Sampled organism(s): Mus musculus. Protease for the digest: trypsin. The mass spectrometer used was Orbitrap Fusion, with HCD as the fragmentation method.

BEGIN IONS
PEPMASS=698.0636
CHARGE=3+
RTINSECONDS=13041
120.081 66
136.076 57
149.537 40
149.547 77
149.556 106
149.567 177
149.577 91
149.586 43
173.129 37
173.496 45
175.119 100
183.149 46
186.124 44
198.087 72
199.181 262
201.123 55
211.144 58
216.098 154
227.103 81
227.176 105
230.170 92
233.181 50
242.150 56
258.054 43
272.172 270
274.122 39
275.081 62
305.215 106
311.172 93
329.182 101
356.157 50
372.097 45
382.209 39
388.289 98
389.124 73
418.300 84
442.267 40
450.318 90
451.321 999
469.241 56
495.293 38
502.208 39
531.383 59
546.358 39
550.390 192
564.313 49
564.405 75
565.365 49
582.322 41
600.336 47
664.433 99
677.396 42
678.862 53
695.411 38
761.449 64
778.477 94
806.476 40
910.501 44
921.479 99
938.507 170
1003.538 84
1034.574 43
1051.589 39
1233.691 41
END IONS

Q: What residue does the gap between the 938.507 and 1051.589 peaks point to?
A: The spacing of 113.082 matches leucine or isoleucine (L/I), whose residue mass is 113.084.

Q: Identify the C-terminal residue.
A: Lysine, symbol K.

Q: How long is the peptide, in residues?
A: The peptide is 16 residues long.

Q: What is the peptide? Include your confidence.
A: IINTASIQSLIC[Carbamidomethyl]NNVK[TMTpro] (99%)

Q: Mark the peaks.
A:
ion	m/z
y1	451.321
y2	550.390
y3	664.433
y4	778.477
y5	938.507
y6	1051.589
b2	227.176
b4	442.267
b6	600.336
y4-NH3	761.449
y5-NH3	921.479
y6-NH3	1034.574
y8-H2O	1233.691
b5-H2O	495.293
b6-H2O	582.322
b7-H2O	695.411
b9-H2O	910.501
a2	199.181
internal SI-CO	173.129
internal NT-H2O	198.087
internal SI	201.123
internal NT	216.098
internal IQ	242.150
internal IC[Carbamidomethyl]	274.122
internal C[Carbamidomethyl]N	275.081
internal INT-H2O	311.172
internal INT	329.182
internal C[Carbamidomethyl]NN	389.124
internal IC[Carbamidomethyl]NN	502.208
intact tag	305.215

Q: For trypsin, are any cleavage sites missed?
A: There are none.

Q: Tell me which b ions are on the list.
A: b2, b4 and b6.

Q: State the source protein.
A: Prostaglandin G/H synthase 2 (Ptgs2, Q05769), residues 544 to 559.

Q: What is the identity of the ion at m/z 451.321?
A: Ion y1 is the peak at m/z 451.321: the last residue (K), charge 1+.